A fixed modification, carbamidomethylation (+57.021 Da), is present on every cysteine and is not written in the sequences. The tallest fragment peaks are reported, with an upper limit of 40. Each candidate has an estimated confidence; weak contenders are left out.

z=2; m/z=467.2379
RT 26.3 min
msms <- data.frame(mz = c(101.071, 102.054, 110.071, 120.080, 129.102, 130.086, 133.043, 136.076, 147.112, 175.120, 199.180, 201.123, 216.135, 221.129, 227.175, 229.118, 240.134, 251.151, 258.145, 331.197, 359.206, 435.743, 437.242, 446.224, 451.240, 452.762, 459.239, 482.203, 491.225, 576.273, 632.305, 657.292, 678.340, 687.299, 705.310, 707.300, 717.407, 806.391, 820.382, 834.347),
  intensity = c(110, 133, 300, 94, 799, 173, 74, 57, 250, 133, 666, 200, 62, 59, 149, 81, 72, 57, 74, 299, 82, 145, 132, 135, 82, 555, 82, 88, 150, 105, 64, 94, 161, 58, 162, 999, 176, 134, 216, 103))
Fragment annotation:
- 147.112: y1 +K
- 331.197: y3 +PS
- 491.225: y4 +C
- 707.300: y6 +SE
- 820.382: y7 +I
- 227.175: b2 +II
- 129.102: y1-H2O
- 130.086: y1-NH3
- 216.135: y2-H2O
- 199.180: a2
- 102.054: imm. E
- 133.043: imm. C(cam)
Best hit: IISECPSK (prob. 99%)
Precursor mass error: -2.6 ppm | Matched intensity: 52% | Neutral mass: 932.461 Da | Residues whose order the peaks leave open: S3-E4, P6-S7

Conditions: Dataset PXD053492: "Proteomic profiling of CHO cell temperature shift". The sample was obtained from Cricetulus griseus. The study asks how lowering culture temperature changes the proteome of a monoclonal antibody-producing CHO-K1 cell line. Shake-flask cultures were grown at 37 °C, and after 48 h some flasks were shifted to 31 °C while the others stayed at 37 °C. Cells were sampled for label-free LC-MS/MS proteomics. Recorded for this sample: strain: CHO-K1 (monoclonal antibody producing); material: cells; medium: SFM-II; treatment: temperature shift to 31 °C. For digestion, trypsin was used. Note that the data were acquired on Orbitrap Eclipse with HCD fragmentation.